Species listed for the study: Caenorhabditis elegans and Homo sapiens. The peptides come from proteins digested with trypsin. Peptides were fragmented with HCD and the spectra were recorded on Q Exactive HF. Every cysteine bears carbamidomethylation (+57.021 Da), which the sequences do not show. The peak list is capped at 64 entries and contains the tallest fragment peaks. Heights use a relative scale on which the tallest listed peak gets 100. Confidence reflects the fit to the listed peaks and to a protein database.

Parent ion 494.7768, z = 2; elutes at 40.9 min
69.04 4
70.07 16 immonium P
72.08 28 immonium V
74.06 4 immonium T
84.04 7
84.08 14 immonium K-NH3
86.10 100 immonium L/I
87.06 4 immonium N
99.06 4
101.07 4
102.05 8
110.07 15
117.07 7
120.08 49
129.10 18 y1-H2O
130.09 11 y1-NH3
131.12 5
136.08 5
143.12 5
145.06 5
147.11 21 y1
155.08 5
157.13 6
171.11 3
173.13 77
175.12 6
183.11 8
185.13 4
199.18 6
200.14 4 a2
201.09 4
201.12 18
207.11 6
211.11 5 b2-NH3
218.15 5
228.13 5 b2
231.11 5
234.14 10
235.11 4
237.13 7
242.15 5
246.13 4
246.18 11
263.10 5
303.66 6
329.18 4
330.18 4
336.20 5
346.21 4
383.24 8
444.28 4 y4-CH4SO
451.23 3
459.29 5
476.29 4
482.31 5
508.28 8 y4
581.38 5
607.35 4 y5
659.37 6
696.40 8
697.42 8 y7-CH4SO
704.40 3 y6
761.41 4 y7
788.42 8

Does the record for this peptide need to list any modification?
Yes. Modification(s): oxidation on M7.

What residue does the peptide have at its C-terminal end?
It is lysine (K).

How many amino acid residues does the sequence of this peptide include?
The peptide has 9 residues.

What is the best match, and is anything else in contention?
1. LNGPVTM(ox)LK (confidence 99%)